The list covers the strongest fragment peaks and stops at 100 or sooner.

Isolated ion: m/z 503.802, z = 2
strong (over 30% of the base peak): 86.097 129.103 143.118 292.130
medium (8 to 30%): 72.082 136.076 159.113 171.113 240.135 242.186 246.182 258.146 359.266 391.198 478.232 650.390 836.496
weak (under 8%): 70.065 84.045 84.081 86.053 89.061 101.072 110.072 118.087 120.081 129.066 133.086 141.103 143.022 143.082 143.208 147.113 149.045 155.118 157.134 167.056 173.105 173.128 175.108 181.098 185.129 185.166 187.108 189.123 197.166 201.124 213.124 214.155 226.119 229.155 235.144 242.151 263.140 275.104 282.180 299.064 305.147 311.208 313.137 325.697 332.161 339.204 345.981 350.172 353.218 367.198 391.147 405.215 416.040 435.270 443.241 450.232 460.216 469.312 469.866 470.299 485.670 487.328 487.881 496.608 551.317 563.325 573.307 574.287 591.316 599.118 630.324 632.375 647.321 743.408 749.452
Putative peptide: GLSVYQIKV, 0.99
Elemental formula: C47H79N11O13 | Theoretical neutral mass: 1005.5859 Da | Intensity explained: 76% | Backbone bonds with an ion: 7 of 8 | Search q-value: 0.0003 | Neutral mass: 1005.589 Da
What each peak is: y1 118.087, y2 246.182, y3 359.266, y4 487.328, y5 650.390, y5²⁺ 325.697, y6 749.452, y7 836.496, b2 171.113, b3 258.146, y2-NH3 229.155, y4-H2O 469.312, y4-NH3 470.299, b3-H2O 240.135, b4-H2O 339.204, b6-H2O 630.324, b7-H2O 743.408, a2 143.118, SV-CO internal 159.113, LS-CO internal 173.128, SV internal 187.108, LS internal 201.124, QI-CO internal 214.155, VY-CO internal 235.144, QI internal 242.151, IK internal 242.186, VY internal 263.140, YQ internal 292.130, SVY-H2O internal 332.161, SVY internal 350.172, VYQ internal 391.198, YQI internal 405.215, SVYQ internal 478.232, immonium V 72.082, immonium Q-NH3 84.045, immonium K-NH3 84.081, immonium L/I 86.097, immonium Q 101.072, immonium Y 136.076

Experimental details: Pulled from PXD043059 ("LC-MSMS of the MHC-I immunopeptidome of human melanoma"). The sample derives from Homo sapiens. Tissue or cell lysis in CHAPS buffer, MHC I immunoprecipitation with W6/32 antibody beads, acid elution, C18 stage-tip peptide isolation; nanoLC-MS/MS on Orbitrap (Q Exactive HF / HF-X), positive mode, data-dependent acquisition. Experimental condition: extract: MHC class I immunoprecipitated peptides. Was there a digestion step? No, the peptides were measured without protease treatment.